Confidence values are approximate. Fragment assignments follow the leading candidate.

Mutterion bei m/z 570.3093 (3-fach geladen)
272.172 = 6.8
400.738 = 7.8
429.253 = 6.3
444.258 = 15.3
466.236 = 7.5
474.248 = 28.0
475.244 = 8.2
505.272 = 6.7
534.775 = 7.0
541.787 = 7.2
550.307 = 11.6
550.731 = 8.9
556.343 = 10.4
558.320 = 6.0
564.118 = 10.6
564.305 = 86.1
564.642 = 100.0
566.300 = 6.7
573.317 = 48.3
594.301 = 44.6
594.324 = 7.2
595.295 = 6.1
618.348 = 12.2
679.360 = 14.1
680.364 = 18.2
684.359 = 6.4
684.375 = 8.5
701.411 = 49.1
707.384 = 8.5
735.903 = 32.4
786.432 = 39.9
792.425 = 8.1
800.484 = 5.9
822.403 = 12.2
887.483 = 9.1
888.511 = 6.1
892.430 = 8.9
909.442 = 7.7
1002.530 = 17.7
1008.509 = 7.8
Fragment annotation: 272.172 is y2 +PR | 474.248 is y3 +W(ox) | 573.317 is y4 +V | 701.411 is y5 +K | 800.484 is y6 +V | 400.738 is y6 2+ | 444.258 is y7 2+ +S | 1002.530 is y8 +D | 558.320 is y9 2+ +I | 679.360 is y11 2+ +NQ | 735.903 is y12 2+ +L | 786.432 is y13 2+ +T | 466.236 is b4 | 594.301 is b5 +Q | 707.384 is b6 +I | 822.403 is b7 +D | 909.442 is b8 +S | 1008.509 is b9 +V | 618.348 is b11 2+ +KV | 684.375 is y5-NH3 | 892.430 is b8-NH3 | 564.305 is precursor-H2O 3+ | 564.642 is precursor-NH3 3+
Proposed peptide: HTLNQIDSVKVW(ox)PR 90%
Molecular formula: C76H121N23O22
Share of listed intensity explained: 80%
Protein match: Alpha-2-HS-glycoprotein (AHSG, P12763)
Position in protein: 58-71
Species: Bos taurus
Stretches of unproven order: P13-R14

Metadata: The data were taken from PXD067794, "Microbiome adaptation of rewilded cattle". Organism(s): Bos taurus. Sample conditions: material: feces; setting: rewilded free-ranging herd, forest and coastal foraging; extract: microbial cell protein, in-gel tryptic digest. Proteolysis: trypsin. Measurements were performed with timsTOF Pro as the instrument.